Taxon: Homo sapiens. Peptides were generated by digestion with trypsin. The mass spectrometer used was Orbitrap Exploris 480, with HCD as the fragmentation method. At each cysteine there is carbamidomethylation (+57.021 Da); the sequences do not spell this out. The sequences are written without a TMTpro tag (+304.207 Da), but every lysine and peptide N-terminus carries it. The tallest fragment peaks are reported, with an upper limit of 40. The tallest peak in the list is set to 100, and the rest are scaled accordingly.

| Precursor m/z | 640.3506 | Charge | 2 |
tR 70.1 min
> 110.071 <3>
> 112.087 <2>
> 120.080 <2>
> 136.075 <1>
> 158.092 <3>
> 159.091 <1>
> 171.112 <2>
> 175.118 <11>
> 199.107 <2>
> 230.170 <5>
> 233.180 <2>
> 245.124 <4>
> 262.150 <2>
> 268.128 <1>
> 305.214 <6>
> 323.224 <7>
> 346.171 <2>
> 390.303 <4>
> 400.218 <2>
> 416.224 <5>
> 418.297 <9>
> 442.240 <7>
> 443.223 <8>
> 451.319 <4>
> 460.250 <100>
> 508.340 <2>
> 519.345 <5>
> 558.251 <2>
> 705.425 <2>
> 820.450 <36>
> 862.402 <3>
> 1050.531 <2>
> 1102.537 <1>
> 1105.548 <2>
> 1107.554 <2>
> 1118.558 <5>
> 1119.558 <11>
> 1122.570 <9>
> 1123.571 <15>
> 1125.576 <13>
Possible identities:
* LTWDPTSR (very high, 99%)
Modifications: only the fixed ones
Calculated monoisotopic mass: 1278.6893 Da
Cleavages seen: 6 of 7
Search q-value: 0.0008
Protein: Collagen alpha-1(XIV) chain (COL14A1, Q05707)
Location: 553-560
Order not fixed by the main ion series: P5-T6
What each peak is: 112.087 = immonium R-NH3; 158.092 = y1-NH3; 159.091 = immonium W; 171.112 = int. PT-CO; 175.118 = y1; 199.107 = int. PT; 245.124 = y2-NH3; 262.150 = y2; 305.214 = cleaved tag; 346.171 = y3-NH3; 390.303 = a1; 418.297 = b1; 442.240 = y4-H2O; 443.223 = y4-NH3; 460.250 = y4; 519.345 = b2; 558.251 = y5-NH3; 705.425 = b3; 820.450 = b4; 862.402 = y7